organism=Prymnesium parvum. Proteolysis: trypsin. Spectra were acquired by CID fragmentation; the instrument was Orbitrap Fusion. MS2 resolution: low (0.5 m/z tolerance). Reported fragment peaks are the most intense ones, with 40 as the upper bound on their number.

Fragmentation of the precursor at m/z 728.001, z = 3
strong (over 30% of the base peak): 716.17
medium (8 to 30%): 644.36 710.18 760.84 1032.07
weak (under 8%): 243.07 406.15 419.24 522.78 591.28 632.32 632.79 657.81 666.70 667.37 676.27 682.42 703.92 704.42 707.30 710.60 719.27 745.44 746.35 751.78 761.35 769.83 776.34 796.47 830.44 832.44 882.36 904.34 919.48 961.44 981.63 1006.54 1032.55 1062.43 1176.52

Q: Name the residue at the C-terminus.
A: The residue is threonine (T).

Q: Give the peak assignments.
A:
m/z 243.07: b2+
m/z 406.15: b3+
m/z 419.24: y4+
m/z 522.78: b10-H2O++
m/z 591.28: b5+
m/z 632.32: b12++
m/z 644.36: y6+
m/z 703.92: y14++
m/z 710.18: b14-H2O++
m/z 719.27: b14++
m/z 745.44: y7+
m/z 746.35: y7+ isotope
m/z 760.84: b15-H2O++
m/z 769.83: b15++
m/z 776.34: b7+
m/z 796.47: y16++
m/z 832.44: y8+
m/z 882.36: b17++
m/z 904.34: b8+
m/z 919.48: y9+
m/z 981.63: b19++
m/z 1006.54: y10+
m/z 1032.07: b20++
m/z 1062.43: b10+
m/z 1176.52: b11+

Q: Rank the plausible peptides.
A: {"NQYGQGQQSANSSSTPKPTTT": "99%"}

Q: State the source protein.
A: non-specific serine/threonine protein kinase (AB1Y20_011094, A0AB34ILM8), residues 297 to 317.

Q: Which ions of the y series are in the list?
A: y4, y6, y7, y8, y9, y10, y14 and y16.

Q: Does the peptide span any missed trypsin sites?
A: No missed cleavages.